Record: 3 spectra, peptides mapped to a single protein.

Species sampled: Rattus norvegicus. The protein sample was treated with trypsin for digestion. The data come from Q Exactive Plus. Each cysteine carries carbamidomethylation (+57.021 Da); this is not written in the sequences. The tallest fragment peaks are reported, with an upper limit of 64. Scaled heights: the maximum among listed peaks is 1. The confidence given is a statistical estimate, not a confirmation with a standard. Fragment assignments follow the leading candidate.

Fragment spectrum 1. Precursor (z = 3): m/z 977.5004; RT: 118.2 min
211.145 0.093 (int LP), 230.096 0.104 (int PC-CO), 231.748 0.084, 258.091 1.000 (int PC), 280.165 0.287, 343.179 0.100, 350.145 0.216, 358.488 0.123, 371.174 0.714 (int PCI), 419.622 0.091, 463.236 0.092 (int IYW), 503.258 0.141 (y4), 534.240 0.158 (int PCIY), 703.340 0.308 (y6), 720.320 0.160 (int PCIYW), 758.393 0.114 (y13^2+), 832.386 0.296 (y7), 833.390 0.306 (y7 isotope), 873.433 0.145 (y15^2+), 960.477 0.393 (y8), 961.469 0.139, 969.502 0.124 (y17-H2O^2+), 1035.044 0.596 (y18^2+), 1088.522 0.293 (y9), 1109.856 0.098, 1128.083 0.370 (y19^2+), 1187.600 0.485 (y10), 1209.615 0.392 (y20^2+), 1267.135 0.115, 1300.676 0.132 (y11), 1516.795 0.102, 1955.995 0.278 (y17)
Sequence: AAPCIYWLPLTESQIVQKEAEQAER
Chance of being right: 99%
Alternative assignments: -

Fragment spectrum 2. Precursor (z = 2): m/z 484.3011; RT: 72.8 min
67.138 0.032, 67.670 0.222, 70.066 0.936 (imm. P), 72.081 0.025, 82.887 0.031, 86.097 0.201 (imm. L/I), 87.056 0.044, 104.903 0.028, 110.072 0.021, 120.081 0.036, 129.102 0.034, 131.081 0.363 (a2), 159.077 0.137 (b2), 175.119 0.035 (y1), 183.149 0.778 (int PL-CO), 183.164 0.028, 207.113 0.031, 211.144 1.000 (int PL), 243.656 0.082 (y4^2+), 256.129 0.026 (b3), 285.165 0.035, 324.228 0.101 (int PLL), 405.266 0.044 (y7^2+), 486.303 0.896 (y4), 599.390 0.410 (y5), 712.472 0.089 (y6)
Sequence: SAPLLPLTR
Chance of being right: 99%
Alternative assignments: -

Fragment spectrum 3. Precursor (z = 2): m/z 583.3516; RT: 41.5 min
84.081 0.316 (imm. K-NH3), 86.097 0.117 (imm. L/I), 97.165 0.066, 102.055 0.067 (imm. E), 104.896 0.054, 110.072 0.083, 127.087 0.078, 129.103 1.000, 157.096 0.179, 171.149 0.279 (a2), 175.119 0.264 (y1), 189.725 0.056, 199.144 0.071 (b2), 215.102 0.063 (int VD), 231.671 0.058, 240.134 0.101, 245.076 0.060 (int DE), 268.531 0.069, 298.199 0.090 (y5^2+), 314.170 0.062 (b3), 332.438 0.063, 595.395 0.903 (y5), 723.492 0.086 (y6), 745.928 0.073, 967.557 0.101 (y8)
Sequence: VVDEKPPIIR
Chance of being right: 99%
Alternative assignments: -

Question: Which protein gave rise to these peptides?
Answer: Apoptotic chromatin condensation inducer in the nucleus (Acin1, E9PST5).

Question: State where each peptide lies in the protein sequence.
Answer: VVDEKPPIIR (320-329), SAPLLPLTR (526-534), AAPCIYWLPLTESQIVQKEAEQAER (1220-1244).

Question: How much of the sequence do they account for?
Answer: covered=44; length=1339 residues; coverage=3%